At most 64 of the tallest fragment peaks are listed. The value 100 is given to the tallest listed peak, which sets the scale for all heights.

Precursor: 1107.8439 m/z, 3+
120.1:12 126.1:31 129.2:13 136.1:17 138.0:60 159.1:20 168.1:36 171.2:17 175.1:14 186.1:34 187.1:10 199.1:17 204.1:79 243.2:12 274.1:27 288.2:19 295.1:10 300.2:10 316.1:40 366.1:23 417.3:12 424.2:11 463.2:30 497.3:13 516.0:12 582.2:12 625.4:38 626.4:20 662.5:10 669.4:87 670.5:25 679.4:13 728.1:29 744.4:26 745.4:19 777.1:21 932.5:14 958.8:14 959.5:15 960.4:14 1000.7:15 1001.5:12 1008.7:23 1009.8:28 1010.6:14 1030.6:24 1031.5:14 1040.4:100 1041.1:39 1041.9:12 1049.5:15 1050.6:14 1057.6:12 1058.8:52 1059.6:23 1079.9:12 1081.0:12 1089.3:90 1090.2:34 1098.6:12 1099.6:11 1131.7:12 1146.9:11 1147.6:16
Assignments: -
Sequence: no reliable match
Neutral mass: 3320.510 Da

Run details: Taxonomy: Homo sapiens. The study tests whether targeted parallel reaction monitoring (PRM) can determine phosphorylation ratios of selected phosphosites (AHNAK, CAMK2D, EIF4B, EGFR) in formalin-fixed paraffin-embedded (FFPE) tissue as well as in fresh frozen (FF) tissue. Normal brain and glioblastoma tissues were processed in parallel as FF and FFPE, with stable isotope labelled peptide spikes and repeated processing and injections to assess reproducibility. Experimental condition: material: fresh frozen brain tissue; clinical group: normal brain. Analysis was carried out on Orbitrap Fusion Lumos. Fragment masses are of low resolution, good to about 0.5 m/z.